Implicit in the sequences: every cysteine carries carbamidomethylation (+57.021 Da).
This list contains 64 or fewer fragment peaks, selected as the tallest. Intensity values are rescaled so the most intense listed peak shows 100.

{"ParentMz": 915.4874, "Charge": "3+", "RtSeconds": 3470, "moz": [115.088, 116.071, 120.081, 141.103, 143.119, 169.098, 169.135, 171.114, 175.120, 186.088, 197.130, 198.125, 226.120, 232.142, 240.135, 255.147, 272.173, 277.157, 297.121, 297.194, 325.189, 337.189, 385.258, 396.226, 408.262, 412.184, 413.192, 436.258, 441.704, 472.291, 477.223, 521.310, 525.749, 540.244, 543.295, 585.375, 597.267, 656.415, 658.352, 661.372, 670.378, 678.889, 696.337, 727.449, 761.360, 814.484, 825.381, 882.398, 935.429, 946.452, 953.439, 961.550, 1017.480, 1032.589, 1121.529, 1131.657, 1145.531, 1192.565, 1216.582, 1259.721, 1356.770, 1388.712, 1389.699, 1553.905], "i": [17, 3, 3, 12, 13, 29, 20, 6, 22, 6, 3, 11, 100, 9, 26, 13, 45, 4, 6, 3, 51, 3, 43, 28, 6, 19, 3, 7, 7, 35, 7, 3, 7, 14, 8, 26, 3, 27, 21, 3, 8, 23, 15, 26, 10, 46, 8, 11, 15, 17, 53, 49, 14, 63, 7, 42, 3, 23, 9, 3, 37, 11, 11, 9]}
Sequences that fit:
1. PQGEQGVEGAPAAPVPQVAFSAALSLPR 0.99
Chemical formula: C122H194N34O38
Calculated monoisotopic mass: 2743.4293 Da
Error: +4.0 ppm
Backbone bonds with an ion: 23 of 27
Source protein: EMILIN-1 (EMILIN1, Q9Y6C2)
Taxon: Homo sapiens
Observed mass: 2743.440 Da
Matched peaks:
| m/z | ion |
|---|---|
| 120.081 | imm F |
| 141.103 | AP-CO internal |
| 143.119 | VA-CO internal |
| 169.098 | AP internal |
| 169.135 | PV-CO internal |
| 171.114 | VA internal |
| 175.120 | y1 |
| 186.088 | QG internal |
| 197.130 | PV internal |
| 198.125 | a2 |
| 226.120 | b2 |
| 240.135 | APA internal |
| 255.147 | a3 |
| 272.173 | y2 |
| 325.189 | VPQ internal |
| 337.189 | PAAP internal |
| 385.258 | y3 |
| 396.226 | PQVA internal |
| 412.184 | b4 |
| 436.258 | PAAPV internal |
| 472.291 | y4 |
| 521.310 | PVPQV internal |
| 540.244 | b5 |
| 543.295 | PQVAF internal |
| 585.375 | y5 |
| 597.267 | b6 |
| 656.415 | y6 |
| 670.378 | y13-NH3++ |
| 678.889 | y13++ |
| 696.337 | b7 |
| 727.449 | y7 |
| 814.484 | y8 |
| 825.381 | b8 |
| 882.398 | b9 |
| 935.429 | b10-H2O |
| 953.439 | b10 |
| 961.550 | y9 |
| 1032.589 | y10 |
| 1121.529 | b12 |
| 1131.657 | y11 |
| 1192.565 | b13 |
| 1259.721 | y12 |
| 1356.770 | y13 |

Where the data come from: Taxon: Homo sapiens. Which fragmentation method? HCD.